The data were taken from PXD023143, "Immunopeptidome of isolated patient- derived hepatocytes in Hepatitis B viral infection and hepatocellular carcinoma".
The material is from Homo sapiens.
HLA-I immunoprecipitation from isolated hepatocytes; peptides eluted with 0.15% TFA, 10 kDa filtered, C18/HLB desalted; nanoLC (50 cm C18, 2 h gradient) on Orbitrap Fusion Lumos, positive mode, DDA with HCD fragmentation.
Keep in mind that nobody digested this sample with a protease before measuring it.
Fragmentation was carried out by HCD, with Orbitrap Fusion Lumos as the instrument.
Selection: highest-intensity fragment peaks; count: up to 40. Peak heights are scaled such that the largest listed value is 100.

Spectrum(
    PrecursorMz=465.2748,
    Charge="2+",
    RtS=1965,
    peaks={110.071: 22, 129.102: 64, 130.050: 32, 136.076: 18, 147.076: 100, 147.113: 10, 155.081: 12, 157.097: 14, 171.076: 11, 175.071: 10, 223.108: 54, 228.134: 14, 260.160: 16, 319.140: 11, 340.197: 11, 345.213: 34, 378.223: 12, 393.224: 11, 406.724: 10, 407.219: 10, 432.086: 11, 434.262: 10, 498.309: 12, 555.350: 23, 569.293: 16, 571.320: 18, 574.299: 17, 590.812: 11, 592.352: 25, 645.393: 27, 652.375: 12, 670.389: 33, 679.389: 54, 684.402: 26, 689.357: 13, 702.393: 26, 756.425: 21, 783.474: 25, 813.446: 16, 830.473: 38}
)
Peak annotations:
y1+ +Q	147.076
y2+ +I	260.160
y6+	645.393
y8+ +GQ	830.473
b2+ +VG	157.097
b6+	571.320
b7+ +V	670.389
b8+ +I	783.474
y1-NH3+	130.050
y7-NH3+	756.425
y7-H2O++	378.223
y8-NH3+	813.446
b7-H2O+	652.375
a2+	129.102
Likeliest peptide: VGQGKTVIQ (confidence 0.99)
Precursor error: +0.9 ppm | Share of listed intensity explained: 47% | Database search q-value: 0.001 | Source protein: Delta-1-pyrroline-5-carboxylate dehydrogenase, mitochondrial (ALDH4A1, P30038)